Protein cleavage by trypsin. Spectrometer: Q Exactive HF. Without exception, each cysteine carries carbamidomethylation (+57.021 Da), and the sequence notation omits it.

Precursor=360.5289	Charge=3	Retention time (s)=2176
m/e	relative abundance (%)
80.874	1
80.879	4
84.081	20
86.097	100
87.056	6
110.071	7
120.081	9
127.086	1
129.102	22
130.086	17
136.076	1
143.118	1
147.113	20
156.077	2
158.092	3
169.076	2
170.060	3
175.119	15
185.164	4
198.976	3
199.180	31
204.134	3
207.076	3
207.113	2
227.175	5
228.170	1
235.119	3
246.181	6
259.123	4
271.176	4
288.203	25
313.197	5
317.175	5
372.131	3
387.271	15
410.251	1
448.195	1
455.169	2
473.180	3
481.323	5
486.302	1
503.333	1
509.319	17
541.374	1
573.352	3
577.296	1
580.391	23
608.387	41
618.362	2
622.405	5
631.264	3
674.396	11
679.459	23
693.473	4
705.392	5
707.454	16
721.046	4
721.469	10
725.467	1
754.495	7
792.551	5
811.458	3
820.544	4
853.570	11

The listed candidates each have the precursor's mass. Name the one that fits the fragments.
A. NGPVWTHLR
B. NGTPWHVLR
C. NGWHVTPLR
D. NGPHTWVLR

Candidate D.

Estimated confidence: almost certain, 99%
Peak assignments:
mz,ion
86.097,imm L/I
87.056,a1
110.071,imm H
158.092,y1-17
175.119,y1
271.176,y2-17
288.203,y2
387.271,y3
573.352,y4
674.396,y5
811.458,y6